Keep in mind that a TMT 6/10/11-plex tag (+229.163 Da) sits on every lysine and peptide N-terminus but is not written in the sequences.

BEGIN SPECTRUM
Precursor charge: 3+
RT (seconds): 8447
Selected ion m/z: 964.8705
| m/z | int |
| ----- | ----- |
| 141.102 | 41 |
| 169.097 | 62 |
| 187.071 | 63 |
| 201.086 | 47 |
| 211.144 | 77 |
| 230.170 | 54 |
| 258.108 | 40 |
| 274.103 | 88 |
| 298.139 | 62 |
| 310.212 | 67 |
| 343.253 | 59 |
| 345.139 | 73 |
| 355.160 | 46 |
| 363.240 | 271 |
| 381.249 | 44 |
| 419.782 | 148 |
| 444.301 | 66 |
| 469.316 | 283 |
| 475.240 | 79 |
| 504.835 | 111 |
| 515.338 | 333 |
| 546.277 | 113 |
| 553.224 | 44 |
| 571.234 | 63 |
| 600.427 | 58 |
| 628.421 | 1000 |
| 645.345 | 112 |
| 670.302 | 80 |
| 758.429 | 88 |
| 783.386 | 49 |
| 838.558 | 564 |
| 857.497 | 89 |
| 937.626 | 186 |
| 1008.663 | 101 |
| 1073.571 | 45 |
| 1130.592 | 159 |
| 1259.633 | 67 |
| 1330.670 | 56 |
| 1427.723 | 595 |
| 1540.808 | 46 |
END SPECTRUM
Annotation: y4 at 475.240; y5 +A at 546.277; y6 +V at 645.345; y7 +I at 758.429; y8 +V at 857.497; y10 +SE at 1073.571; y11 +G at 1130.592; y12 +E at 1259.633; y13 +A at 1330.670; y14 +P at 1427.723; y15 +L at 1540.808; b1 +I at 343.253; b2 +T at 444.301; b3 +A at 515.338; b4 +I at 628.421; b6 +PL at 838.558; b7 +V at 937.626; b8 +A at 1008.663; a4 at 600.427; internal-PA-CO at 141.102; internal-PA at 169.097; internal-GE at 187.071; internal-EA at 201.086; internal-IP at 211.144; internal-GEA at 258.108; internal-SGE at 274.103; internal-PAE at 298.139; internal-PLV at 310.212; internal-ASGE at 345.139; internal-PAEG at 355.160; internal-PLVA at 381.249; internal-PAEGSE at 571.234; intact tag at 230.170
Proposed sequence: ITAIPLVASGEALPAEGSEVIVAGWGR (99%)
Theoretical neutral mass: 2891.5959 Da; Error: -2.2 ppm; Explained intensity: 82%; Cleavages seen: 18 of 26; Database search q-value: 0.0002; Protein's organism: Drosophila melanogaster; Neutral mass: 2891.590 Da; Order taken from the database: P5-L6, S9-A12, S18-E19, G24-R27

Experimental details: The sample analysed here came from Drosophila melanogaster. Sample details: run type: fraction series; strain: w1118; material: thorax (skeletal muscle), male; mixed conditions: age 1 week and 8 weeks; fraction: 2. The enzyme used for digestion was trypsin. Fragmentation was carried out by HCD, with Orbitrap Fusion as the instrument.